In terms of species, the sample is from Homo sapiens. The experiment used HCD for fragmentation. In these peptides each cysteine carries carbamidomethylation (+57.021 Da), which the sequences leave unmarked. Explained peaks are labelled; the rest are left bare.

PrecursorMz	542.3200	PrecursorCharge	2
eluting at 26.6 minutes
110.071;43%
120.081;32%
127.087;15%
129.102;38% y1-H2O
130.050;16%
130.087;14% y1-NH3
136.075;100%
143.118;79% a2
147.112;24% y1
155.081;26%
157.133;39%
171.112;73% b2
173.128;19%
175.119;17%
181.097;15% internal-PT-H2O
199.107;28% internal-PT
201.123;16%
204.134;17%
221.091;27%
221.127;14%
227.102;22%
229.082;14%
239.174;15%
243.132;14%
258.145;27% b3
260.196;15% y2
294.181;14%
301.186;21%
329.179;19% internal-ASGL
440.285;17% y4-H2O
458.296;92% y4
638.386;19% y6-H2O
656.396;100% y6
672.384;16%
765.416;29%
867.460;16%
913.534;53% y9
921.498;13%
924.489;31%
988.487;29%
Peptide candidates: {"VASGLPTPTIK": "90%"}
Molecular formula: C49H86N12O15; Theoretical neutral mass: 1082.6336 Da; Error: -7.5 ppm; Bonds covered: 6 of 10; Protein match: Neogenin (NEO1, Q92859); Precursor neutral mass: 1082.625 Da; Order not shown by the fragments: V1-A2, G4-L5, P6-T7, P8-T9